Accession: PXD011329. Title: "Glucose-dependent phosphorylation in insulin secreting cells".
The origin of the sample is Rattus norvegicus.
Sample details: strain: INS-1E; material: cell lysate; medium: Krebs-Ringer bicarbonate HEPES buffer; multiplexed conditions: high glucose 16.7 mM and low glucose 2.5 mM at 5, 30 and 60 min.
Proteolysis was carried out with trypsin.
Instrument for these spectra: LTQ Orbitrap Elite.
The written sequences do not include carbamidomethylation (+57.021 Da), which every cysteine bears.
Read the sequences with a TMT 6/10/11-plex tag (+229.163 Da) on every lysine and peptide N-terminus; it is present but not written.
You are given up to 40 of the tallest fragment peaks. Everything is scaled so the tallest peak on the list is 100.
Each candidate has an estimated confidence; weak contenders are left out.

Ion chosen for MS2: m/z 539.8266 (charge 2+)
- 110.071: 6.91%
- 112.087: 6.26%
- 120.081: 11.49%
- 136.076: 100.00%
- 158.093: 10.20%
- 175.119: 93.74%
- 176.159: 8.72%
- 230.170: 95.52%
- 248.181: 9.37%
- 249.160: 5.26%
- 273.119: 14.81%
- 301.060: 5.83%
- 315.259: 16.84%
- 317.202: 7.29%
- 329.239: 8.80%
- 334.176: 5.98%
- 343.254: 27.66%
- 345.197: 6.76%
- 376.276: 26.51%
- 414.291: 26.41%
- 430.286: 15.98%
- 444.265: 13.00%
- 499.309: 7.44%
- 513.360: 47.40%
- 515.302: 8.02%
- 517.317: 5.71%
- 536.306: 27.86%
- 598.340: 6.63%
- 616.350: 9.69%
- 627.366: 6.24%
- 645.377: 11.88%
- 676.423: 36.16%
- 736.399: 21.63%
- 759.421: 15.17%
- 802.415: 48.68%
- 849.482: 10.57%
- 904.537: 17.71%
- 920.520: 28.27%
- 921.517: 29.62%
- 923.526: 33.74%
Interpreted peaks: R-NH3 immonium at 112.087; Y immonium at 136.076; y1-NH3 at 158.093; y1 at 175.119; intact tag at 230.170; y2-NH3 at 273.119; a1 at 315.259; internal AVY at 334.176; b1 at 343.254; b2 at 414.291; b3 at 513.360; b4 at 676.423; y6 at 736.399; b6 at 904.537
Putative peptide: LAVYIDR 0.98
Mods: only the fixed ones
Molecular formula: C47[13C]4H84N11[15N]O13
Precursor error: +0.1 ppm
Cleavages seen: 5 of 6
Organism: Rattus norvegicus
Order not fixed by the main ion series: I5-D6